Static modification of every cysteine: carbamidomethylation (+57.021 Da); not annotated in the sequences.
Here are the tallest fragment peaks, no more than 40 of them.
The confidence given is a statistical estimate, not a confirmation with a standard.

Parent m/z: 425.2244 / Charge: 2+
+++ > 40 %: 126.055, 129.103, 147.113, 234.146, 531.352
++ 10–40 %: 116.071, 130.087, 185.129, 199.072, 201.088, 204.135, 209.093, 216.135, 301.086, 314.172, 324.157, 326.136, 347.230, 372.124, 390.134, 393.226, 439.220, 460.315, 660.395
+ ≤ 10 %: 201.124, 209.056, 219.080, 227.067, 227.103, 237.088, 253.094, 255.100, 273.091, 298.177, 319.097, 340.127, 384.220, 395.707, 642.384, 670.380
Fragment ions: [(147.11, "y1+ +K"), (234.15, "y2+ +S"), (347.23, "y3+ +I"), (460.32, "y4+ +L"), (531.35, "y5+ +A"), (660.40, "y6+ +E"), (319.10, "b2+ +[+42.0106]-M[+15.9949]E"), (390.13, "b3+ +A"), (129.10, "y1-H2O+"), (130.09, "y1-NH3+"), (216.14, "y2-H2O+"), (642.38, "y6-H2O+"), (255.10, "b2-CH4SO+"), (301.09, "b2-H2O+"), (326.14, "b3-CH4SO+"), (372.12, "b3-H2O+"), (439.22, "b4-CH4SO+"), (393.23, "p-CH4SO++"), (185.13, "int(AL)"), (201.09, "int(EA)"), (201.12, "int(IS)"), (314.17, "int(EAL)")]
Leading candidate: [+42.0106]-M[+15.9949]EALISK
Estimated confidence: 90%
PTMs: acetylation on the N-terminus and oxidation on M1
Cleavages seen: 6 of 6
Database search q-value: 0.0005
Protein match: Laminin subunit gamma-2 (LAMC2, Q13753)
Species: Homo sapiens

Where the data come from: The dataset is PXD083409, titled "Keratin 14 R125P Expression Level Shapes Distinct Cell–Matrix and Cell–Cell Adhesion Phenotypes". Organism: Homo sapiens. Experimental condition: material: integrin adhesion complexes from keratinocytes; time: 72 h culture; extract: DTBP-crosslinked integrin adhesion complex isolation, in-gel trypsin digestion. The proteins were cleaved with trypsin. Instrument = Q Exactive HF.